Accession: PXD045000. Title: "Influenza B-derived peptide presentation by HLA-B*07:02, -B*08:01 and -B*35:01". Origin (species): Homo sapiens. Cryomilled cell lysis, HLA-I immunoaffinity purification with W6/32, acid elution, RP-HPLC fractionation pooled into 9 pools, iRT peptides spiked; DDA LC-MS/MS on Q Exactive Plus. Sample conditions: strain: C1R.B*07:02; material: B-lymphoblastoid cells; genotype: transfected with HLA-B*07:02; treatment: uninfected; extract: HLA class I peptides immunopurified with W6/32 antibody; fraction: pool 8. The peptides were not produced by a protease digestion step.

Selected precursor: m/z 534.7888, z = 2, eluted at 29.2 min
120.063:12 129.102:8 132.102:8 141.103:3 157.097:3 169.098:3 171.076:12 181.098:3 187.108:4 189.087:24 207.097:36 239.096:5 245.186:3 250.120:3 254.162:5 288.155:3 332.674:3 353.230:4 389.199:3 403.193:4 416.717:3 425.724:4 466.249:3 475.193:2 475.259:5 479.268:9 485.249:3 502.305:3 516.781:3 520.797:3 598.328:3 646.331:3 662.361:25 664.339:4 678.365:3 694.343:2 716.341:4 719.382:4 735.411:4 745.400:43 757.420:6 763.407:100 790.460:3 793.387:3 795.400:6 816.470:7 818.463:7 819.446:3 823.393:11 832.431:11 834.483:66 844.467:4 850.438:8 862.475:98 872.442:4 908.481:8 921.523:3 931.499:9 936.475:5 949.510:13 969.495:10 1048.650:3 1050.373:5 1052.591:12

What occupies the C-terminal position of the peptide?
Residue: threonine (T).

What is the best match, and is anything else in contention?
VPRPPDTVST
Probability: 99%
Could also be: nothing close

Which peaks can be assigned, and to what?
- b7, 763.407
- b8, 862.475
- a8, 834.483
- b7-H2O, 745.400
- y2, 207.097
- b6, 662.361
- y2-H2O, 189.087
- b9, 949.510
- y1, 120.063
- y9, 969.495
- b9-H2O, 931.499
- int PR, 254.162
- b9 2+, 475.259
- b3, 353.230
- b8-H2O, 844.467
- y8, 872.442
- int VS, 187.108
- int PRPPDT, 664.339
- y7, 716.341
- a7, 735.411
- y4-H2O, 389.199
- y9 2+, 485.249
- b9-H2O 2+, 466.249
- int VS-H2O, 169.098
- y3-H2O, 288.155

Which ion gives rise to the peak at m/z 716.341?
m/z 716.341: y7, the last 7 residues (PPDTVST), charge 1+.

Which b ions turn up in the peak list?
b3, b6, b7, b8 and b9.